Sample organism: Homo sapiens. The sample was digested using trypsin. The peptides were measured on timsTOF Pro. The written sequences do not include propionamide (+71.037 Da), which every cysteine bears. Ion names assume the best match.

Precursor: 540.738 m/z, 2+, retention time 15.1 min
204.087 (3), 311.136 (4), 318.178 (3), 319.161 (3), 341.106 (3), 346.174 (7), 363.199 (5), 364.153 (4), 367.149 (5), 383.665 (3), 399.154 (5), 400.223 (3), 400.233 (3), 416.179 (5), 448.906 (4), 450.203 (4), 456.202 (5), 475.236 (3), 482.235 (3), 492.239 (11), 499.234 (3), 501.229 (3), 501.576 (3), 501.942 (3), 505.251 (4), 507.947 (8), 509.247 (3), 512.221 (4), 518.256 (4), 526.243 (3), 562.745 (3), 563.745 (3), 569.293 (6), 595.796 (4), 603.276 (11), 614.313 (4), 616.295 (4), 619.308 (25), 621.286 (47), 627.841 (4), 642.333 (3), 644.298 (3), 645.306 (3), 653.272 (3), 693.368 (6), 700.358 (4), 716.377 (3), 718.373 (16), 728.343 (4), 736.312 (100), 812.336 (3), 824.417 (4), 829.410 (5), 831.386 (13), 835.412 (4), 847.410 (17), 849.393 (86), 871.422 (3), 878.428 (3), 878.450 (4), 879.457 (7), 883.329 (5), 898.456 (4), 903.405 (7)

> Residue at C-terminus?
Arginine, i.e. R.

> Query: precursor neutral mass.
First m/z − 1.00728, then × 2: 1079.461 Da.

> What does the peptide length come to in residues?
Peptide length = 9 residues.

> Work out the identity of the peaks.
| m/z | ion |
|---|---|
| 363.199 | y3 +TSR |
| 492.239 | y4 +E |
| 621.286 | y5 +E |
| 736.312 | y6 +D |
| 849.393 | y7 +L |
| 512.221 | y8^2+ +C |
| 346.174 | y3-17 |
| 603.276 | y5-18 |
| 831.386 | y7-18 |

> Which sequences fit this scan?
GCLDEETSR (high)

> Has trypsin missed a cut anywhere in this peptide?
Zero missed sites.

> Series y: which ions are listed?
y3, y4, y5, y6, y7 and y8.

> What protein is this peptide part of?
Plectin (PLEC, Q15149), residues 3298 to 3306.